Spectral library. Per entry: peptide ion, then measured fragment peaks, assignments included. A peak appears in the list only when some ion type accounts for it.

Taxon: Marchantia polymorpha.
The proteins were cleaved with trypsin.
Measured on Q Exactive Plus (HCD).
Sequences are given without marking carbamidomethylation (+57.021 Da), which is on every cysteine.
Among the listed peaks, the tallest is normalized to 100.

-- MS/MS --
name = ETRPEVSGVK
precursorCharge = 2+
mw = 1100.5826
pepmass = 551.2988
m=102.055 i=5.4 [a1]
m=129.102 i=66.7 [y1-H2O]
m=130.086 i=58.9 [y1-NH3]
m=147.112 i=100.0 [y1]
m=246.181 i=11.6 [y2]
m=303.201 i=10.5 [y3]
m=358.203 i=5.9 [y7 2+]
m=390.234 i=14.3 [y4]
m=419.705 i=9.5 [b8-H2O 2+]
m=428.712 i=4.9 [b8 2+]
m=486.776 i=77.7 [y9 2+]
m=489.302 i=8.4 [y5]
m=542.292 i=65.2 [precursor-H2O 2+]
m=613.293 i=14.1 [b5]
m=712.360 i=9.4 [b6]
m=715.397 i=23.0 [y7]
m=799.388 i=13.8 [b7]
m=828.421 i=6.5 [a8]
m=838.405 i=7.8 [b8-H2O]
m=856.414 i=70.5 [b8]
m=927.487 i=50.1 [a9]
m=937.465 i=6.5 [b9-H2O]
m=955.481 i=54.5 [b9]
Chance of being right: 0.99

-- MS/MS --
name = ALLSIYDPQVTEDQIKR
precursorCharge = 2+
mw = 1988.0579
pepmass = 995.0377
m=101.071 i=2.3 [imm(Q)]
m=136.076 i=4.7 [imm(Y)]
m=157.133 i=9.5 [a2]
m=173.128 i=4.4 [int. LS-CO]
m=175.118 i=10.6 [y1]
m=185.128 i=28.6 [b2]
m=201.122 i=14.1 [int. LS]
m=226.117 i=4.5 [int. PQ]
m=296.195 i=7.6 [int. LLS-H2O]
m=298.212 i=16.3 [b3]
m=303.212 i=3.7 [y2]
m=314.206 i=3.4 [int. LLS]
m=325.185 i=2.4 [int. PQV]
m=357.248 i=2.6 [a4]
m=367.233 i=54.2 [b4-H2O]
m=385.243 i=31.3 [b4]
m=392.179 i=3.1 [int. IYD]
m=470.332 i=7.0 [a5]
m=479.212 i=5.8 [int. SIYD]
m=480.317 i=19.0 [b5-H2O]
m=498.326 i=7.3 [b5]
m=544.354 i=12.0 [y4]
m=607.329 i=25.6 [y10 2+]
m=643.378 i=2.5 [b6-H2O]
m=659.386 i=4.5 [y5]
m=661.389 i=2.7 [b6]
m=664.840 i=5.5 [y11 2+]
m=746.374 i=9.2 [y12 2+]
m=776.413 i=8.6 [b7]
m=788.425 i=2.7 [y6]
m=802.916 i=5.3 [y13 2+]
m=846.426 i=8.8 [y14 2+]
m=889.470 i=16.3 [y7]
m=902.974 i=5.1 [y15 2+]
m=986.525 i=5.0 [precursor-NH3 2+]
m=988.541 i=7.9 [y8]
m=1116.593 i=3.4 [y9]
m=1196.627 i=4.4 [y10-NH3]
m=1213.648 i=100.0 [y10]
m=1328.676 i=27.5 [y11]
m=1491.740 i=37.9 [y12]
m=1604.830 i=6.1 [y13]
m=1691.835 i=7.0 [y14]
Chance of being right: 0.99